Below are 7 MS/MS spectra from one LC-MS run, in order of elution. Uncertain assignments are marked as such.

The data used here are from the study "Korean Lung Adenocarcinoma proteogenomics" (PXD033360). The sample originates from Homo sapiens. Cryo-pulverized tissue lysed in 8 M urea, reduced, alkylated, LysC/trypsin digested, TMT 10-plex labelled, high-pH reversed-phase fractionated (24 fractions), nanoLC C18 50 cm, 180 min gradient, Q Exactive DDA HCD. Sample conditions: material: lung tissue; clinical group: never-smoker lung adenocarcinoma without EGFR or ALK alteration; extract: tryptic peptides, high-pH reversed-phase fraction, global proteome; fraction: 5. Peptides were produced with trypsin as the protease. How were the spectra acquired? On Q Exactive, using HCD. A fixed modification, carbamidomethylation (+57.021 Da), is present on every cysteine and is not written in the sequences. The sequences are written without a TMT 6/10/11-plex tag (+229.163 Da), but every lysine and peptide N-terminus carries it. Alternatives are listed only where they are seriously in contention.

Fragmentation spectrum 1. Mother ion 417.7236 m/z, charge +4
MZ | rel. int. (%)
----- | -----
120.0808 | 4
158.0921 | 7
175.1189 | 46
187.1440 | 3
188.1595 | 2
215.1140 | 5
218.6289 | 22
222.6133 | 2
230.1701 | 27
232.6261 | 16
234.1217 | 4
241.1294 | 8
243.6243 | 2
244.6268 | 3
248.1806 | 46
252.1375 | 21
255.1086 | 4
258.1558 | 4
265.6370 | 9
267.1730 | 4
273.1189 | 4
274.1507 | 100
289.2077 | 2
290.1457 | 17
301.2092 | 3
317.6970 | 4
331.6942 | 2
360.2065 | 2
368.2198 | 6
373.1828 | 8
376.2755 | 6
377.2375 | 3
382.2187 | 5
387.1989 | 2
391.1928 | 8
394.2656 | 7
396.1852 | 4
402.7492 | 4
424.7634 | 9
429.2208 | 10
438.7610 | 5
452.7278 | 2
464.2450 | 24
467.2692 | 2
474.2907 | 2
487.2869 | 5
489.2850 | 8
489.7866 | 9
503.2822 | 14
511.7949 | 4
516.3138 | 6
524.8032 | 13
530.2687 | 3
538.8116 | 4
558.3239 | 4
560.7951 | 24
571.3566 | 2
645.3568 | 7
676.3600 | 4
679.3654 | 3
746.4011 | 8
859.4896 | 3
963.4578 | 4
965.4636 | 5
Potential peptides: {"FRETLEDTRDR selected as M+1": 0.99}
Modified residues: only the fixed ones | Formula: C67[13C]4H116N21[15N]O24 | Calculated monoisotopic mass: 1665.8637 Da | Protein match: Apolipoprotein B-100 (APOB, P04114) | Order not shown by the fragments: T8-R9
Fragment annotation:
mz,ion
175.1189,y1
290.1457,y2
274.1507,y4 2+
396.1852,y6 2+
452.7278,y7 2+
377.2375,b1
267.1730,b2 2+
331.6942,b3 2+
382.2187,b4 2+
438.7610,b5 2+
503.2822,b6 2+
560.7951,b7 2+
158.0921,y1-NH3
273.1189,y2-NH3
429.2208,y3-NH3
215.1140,y3-NH3 2+
530.2687,y4-NH3
265.6370,y4-NH3 2+
516.3138,b2-NH3
645.3568,b3-NH3
746.4011,b4-NH3
859.4896,b5-NH3
258.1558,internal TR
373.1828,internal DTR
387.1989,internal RET
120.0808,immonium F
230.1701,cleaved tag

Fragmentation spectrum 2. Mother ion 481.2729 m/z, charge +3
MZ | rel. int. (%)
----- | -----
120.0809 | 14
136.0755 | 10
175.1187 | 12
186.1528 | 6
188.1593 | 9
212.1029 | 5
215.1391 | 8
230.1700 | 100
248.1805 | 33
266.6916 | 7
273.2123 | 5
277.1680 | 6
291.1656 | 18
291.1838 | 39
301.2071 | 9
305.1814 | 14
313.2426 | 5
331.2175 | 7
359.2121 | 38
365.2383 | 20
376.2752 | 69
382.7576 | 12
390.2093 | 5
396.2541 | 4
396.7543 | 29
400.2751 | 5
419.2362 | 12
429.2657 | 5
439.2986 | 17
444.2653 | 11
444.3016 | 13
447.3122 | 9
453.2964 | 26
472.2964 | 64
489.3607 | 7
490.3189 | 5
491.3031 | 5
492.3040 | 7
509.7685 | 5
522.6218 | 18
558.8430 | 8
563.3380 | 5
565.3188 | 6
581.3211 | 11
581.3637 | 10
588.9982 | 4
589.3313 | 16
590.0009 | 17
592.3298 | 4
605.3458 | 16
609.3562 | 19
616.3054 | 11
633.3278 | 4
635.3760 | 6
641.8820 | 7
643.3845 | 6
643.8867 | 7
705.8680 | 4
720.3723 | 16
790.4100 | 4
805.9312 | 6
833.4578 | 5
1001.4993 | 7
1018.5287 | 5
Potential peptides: {"ELHLDNN[+0.9840]K": 0.70, "ELHLDN[+0.9840]NK": 0.25}
Positional isomers that this scan does not fully resolve.
Fragment annotation, assuming the first:
mz,ion
376.2752,y1
491.3031,y2
605.3458,y3
720.3723,y4
833.4578,y5
359.2121,b1
472.2964,b2
609.3562,b3
305.1814,b3 2+
419.2362,b5 2+
331.2175,a1
444.3016,a2
581.3637,a3
230.1700,cleaved tag

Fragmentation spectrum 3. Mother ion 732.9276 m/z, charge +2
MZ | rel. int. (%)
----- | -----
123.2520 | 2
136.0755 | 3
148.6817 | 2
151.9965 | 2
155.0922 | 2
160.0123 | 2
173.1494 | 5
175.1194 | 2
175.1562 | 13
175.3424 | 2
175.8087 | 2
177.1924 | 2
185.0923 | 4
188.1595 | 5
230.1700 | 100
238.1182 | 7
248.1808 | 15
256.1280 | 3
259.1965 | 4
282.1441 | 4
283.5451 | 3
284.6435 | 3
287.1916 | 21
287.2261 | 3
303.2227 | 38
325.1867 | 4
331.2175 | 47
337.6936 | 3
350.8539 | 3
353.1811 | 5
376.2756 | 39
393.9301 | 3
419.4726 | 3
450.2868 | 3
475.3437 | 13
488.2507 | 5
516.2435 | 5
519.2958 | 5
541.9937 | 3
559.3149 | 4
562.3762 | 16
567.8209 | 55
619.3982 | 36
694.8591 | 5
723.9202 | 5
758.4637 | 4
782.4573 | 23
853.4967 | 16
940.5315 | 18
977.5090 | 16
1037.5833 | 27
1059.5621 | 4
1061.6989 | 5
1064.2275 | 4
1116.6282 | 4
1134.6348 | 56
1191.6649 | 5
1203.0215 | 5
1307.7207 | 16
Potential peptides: {"TPPSAYGSVK": 0.99}
Modified residues: only the fixed ones | Formula: C61[13C]8H111N13[15N]2O19 | Calculated monoisotopic mass: 1463.8390 Da | Precursor error: +1.1 ppm | Order not shown by the fragments: none
Fragment annotation:
mz,ion
376.2756,y1
475.3437,y2
562.3762,y3
619.3982,y4
782.4573,y5
853.4967,y6
940.5315,y7
1037.5833,y8
519.2958,y8 2+
1134.6348,y9
567.8209,y9 2+
331.2175,b1
1116.6282,y9-H2O
303.2227,a1
723.9202,parent-H2O 2+
185.0923,internal PS
238.1182,internal PSA-H2O
256.1280,internal PSA
282.1441,internal PPS
353.1811,internal PPSA
516.2435,internal PPSAY
136.0755,immonium Y
230.1700,cleaved tag

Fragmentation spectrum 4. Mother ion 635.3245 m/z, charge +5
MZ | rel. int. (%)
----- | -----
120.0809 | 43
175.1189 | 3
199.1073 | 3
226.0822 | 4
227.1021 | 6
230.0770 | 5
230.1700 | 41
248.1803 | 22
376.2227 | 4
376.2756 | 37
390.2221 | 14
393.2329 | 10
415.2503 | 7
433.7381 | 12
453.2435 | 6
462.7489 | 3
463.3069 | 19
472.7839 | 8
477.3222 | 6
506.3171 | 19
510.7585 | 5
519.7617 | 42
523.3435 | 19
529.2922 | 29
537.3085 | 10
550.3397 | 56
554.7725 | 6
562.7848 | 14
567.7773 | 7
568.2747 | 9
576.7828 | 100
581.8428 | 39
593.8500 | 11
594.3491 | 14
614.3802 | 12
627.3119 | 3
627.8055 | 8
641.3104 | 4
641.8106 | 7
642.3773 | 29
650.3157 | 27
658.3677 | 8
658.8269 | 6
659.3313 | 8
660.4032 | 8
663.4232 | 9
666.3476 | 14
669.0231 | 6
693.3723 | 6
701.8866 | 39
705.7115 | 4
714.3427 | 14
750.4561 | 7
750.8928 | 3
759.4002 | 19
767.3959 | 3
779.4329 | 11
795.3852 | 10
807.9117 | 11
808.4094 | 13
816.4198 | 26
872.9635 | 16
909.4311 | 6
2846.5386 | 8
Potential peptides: {"ANNLHSGDNFQLNDSEIERQHFK selected as M+1": 0.99}
Modified residues: only the fixed ones | Formula: C131[13C]8H213N39[15N]2O44 | Calculated monoisotopic mass: 3170.5899 Da | Protein match: Oxysterol-binding protein-related protein 8 (OSBPL8, Q9BZF1) | Order not shown by the fragments: A1-N2, G7-D8
Fragment annotation:
mz,ion
376.2756,y1
523.3435,y2
660.4032,y3
472.7839,y5 2+
537.3085,y6 2+
593.8500,y7 2+
658.3677,y8 2+
701.8866,y9 2+
759.4002,y10 2+
816.4198,y11 2+
872.9635,y12 2+
415.2503,b2
529.2922,b3
642.3773,b4
779.4329,b5
390.2221,b5 2+
433.7381,b6 2+
519.7617,b8 2+
576.7828,b9 2+
650.3157,b10 2+
714.3427,b11 2+
795.3852,b19 3+
506.3171,y2-NH3
693.3723,y9-NH3 2+
750.8928,y10-NH3 2+
807.9117,y11-NH3 2+
453.2435,b7-H2O 2+
510.7585,b8-H2O 2+
567.7773,b9-H2O 2+
568.2747,b9-NH3 2+
641.3104,b10-H2O 2+
641.8106,b10-NH3 2+
614.3802,a4
230.0770,internal DN
120.0809,immonium F
230.1700,cleaved tag
594.3491,y7 2+ M+1
808.4094,y11-NH3 2+ M+1

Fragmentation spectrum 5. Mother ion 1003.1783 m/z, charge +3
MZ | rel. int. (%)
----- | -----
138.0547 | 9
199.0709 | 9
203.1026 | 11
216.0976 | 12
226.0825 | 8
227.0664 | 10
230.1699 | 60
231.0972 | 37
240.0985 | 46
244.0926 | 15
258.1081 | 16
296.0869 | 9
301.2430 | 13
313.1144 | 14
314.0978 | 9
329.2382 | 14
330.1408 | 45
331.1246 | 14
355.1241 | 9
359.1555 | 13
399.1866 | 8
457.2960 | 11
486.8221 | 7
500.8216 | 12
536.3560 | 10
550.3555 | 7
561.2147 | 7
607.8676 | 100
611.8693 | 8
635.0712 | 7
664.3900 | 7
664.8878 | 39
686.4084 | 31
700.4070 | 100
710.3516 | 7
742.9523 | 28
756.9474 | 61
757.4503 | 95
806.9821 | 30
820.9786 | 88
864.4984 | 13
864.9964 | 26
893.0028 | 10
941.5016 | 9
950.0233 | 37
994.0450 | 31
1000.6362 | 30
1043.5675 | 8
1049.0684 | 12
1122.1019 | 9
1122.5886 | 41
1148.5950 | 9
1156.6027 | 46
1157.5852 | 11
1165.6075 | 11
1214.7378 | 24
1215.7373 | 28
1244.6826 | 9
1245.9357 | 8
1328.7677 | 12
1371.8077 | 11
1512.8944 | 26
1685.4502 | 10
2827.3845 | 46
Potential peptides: {"VQWKVDNALQSGNSQESVTEQDS": 0.90}
Modified residues: only the fixed ones | Formula: C121[13C]8H205N33[15N]2O47 | Calculated monoisotopic mass: 3006.4936 Da | Precursor error: +6.5 ppm | Order not shown by the fragments: W3-K4, S14-E16, V18-S23
Fragment annotation:
mz,ion
329.2382,b1
457.2960,b2
1000.6362,b4
500.8216,b4 2+
550.3555,b5 2+
1214.7378,b6
607.8676,b6 2+
1328.7677,b7
664.8878,b7 2+
700.4070,b8 2+
1512.8944,b9
756.9474,b9 2+
820.9786,b10 2+
864.4984,b11 2+
893.0028,b12 2+
950.0233,b13 2+
1122.1019,b16 2+
1165.6075,b17 2+
331.1246,y3-H2O
561.2147,y5-H2O
941.5016,b13-NH3 2+
1049.0684,b15-NH3 2+
1156.6027,b17-H2O 2+
301.2430,a1
203.1026,internal TE-CO
216.0976,internal QS
231.0972,internal TE
240.0985,internal QE-H2O
244.0926,internal QD
258.1081,internal QE
330.1408,internal NSQ
359.1555,internal TEQ
230.1699,cleaved tag
757.4503,b9 2+ M+1
864.9964,b11 2+ M+1
1215.7373,b6 M+1

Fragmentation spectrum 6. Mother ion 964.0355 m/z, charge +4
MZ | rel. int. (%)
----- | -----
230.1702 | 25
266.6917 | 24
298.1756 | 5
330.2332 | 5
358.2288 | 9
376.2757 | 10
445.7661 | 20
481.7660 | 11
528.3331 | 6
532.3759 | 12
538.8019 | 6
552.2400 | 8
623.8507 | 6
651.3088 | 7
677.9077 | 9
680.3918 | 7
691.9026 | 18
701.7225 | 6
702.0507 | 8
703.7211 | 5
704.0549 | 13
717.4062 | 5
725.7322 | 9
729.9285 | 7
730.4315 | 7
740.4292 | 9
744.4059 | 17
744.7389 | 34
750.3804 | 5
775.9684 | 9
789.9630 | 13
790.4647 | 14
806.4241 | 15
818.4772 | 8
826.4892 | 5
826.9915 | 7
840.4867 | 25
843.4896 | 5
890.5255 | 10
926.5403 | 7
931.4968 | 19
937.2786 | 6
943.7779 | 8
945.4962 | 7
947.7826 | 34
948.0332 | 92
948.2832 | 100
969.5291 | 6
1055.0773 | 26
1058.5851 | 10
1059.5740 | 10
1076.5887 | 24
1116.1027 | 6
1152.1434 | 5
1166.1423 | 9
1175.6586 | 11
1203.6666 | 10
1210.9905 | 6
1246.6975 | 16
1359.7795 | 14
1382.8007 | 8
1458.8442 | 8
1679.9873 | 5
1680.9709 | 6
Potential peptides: {"QGLYDRLPPLPVTP[+15.9949]GMEGAGVVIAVGEGVSDRK selected as M+1": 0.70, "QGLYDRLPPLPVTPGM[+15.9949]EGAGVVIAVGEGVSDRK selected as M+1": 0.25}
Positional isomers that this scan does not fully resolve.
Protein match: Synaptic vesicle membrane protein VAT-1 homolog (VAT1, Q99536)
Fragment annotation, assuming the first:
mz,ion
376.2757,y1
532.3759,y2
266.6917,y2 2+
890.5255,y6
445.7661,y6 2+
1076.5887,y8
538.8019,y8 2+
1175.6586,y9
1246.6975,y10
623.8507,y10 2+
1359.7795,y11
680.3918,y11 2+
1458.8442,y12
729.9285,y12 2+
843.4896,y15 2+
358.2288,b1
528.3331,b3
806.4241,b5
481.7660,b6 2+
1382.8007,b10
691.9026,b10 2+
740.4292,b11 2+
789.9630,b12 2+
840.4867,b13 2+
717.4062,y4-NH3
945.4962,b6-NH3
1058.5851,b7-NH3
330.2332,a1
298.1756,internal PVT
230.1702,cleaved tag
730.4315,y12 2+ M+1
790.4647,b12 2+ M+1

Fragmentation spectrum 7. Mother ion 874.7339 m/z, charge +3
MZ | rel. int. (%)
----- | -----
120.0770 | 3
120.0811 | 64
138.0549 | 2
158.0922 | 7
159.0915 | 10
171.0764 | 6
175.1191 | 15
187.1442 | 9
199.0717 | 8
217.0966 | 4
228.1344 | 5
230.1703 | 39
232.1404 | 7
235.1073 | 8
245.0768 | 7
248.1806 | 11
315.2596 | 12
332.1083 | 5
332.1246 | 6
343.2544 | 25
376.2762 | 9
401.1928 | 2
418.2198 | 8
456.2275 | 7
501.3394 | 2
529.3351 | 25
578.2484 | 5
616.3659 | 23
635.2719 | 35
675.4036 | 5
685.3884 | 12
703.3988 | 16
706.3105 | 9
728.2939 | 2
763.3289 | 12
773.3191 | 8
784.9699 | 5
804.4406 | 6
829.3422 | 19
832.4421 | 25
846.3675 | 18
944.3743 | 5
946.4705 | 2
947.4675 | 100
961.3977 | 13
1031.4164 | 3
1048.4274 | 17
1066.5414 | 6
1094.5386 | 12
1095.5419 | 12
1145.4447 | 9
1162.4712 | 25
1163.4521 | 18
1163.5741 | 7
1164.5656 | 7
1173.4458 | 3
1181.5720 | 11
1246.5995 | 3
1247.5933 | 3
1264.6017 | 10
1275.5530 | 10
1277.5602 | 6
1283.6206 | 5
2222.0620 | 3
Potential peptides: {"LWSSEDFSTLNSDM[+15.9949]GAGCWGR selected as M+1": 0.90}
Modified residues: oxidation on M14 | Formula: C109[13C]4H166N29[15N]O38S2 | Calculated monoisotopic mass: 2620.1525 Da | Protein match: Galactocerebrosidase (GALC, P54803) | Order not shown by the fragments: T9-M14
Fragment annotation:
mz,ion
175.1191,y1
232.1404,y2
418.2198,y3
578.2484,y4
635.2719,y5
706.3105,y6
763.3289,y7
343.2544,b1
529.3351,b2
616.3659,b3
703.3988,b4
832.4421,b5
947.4675,b6
1094.5386,b7
1181.5720,b8
158.0922,y1-NH3
401.1928,y3-NH3
846.3675,y8-CH4SO
961.3977,y9-CH4SO
1048.4274,y10-CH4SO
1162.4712,y11-CH4SO
1275.5530,y12-CH4SO
829.3422,y15-NH3 2+
685.3884,b4-H2O
1264.6017,b9-H2O
315.2596,a1
501.3394,a2
675.4036,a4
804.4406,a5
1066.5414,a7
217.0966,internal FS-H2O
228.1344,internal LN
235.1073,internal FS
245.0768,internal ED
332.1083,internal SED
120.0811,immonium F
159.0915,immonium W
230.1703,cleaved tag
1095.5419,b7 M+1